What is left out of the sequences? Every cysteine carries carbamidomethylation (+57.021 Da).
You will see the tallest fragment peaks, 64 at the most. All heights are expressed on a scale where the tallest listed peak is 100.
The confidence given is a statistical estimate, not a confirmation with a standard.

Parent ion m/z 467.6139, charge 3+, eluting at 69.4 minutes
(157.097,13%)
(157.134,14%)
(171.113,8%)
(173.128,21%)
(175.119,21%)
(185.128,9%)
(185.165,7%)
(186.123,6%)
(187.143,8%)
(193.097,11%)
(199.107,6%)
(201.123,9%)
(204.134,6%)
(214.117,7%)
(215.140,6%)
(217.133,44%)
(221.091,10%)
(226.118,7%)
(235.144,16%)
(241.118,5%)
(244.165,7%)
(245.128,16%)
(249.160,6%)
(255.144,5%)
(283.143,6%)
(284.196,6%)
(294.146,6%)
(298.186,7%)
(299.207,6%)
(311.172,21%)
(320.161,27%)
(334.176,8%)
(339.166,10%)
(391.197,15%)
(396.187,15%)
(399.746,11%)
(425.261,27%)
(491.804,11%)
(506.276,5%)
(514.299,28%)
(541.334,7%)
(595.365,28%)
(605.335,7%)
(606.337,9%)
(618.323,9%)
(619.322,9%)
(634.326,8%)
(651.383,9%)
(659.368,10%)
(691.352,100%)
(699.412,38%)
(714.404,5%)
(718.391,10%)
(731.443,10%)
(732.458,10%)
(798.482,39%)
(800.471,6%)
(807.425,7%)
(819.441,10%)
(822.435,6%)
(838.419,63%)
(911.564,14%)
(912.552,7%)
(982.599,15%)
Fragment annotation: 204.134: y2, 514.299: y5, 699.412: y7, 798.482: y8, 399.746: y8++, 911.564: y9, 982.599: y10, 491.804: y10++, 541.334: y11++, 651.383: y13++, 157.097: b2, 320.161: b3, 186.123: y2-H2O, 284.196: internal-VAI, 311.172: internal-PNV, 334.176: internal-YVA, 391.197: internal-GYVA
Putative peptide: VGYVAIVGKPNVGK [very strong, 99%]
Mods: none
Theoretical neutral mass: 1399.8187 Da
Error: +0.8 ppm
Bonds covered: 9 of 13
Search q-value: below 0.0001
Protein: GTPase Era (era, O67800)
Protein positions: 3-16
Precursor neutral mass: 1399.820 Da

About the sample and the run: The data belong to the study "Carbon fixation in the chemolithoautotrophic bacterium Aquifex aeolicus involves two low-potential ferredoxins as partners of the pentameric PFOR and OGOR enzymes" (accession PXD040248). The analysed material came from Aquifex aeolicus. Conditions of this sample: strain: VF5; material: cells; medium: SME mineral medium with thiosulfate under H2/CO2; time: late exponential phase; extract: total protein extract (5% SDS), S-Trap digestion. Protease: trypsin. Instrument and fragmentation method: Q Exactive, HCD.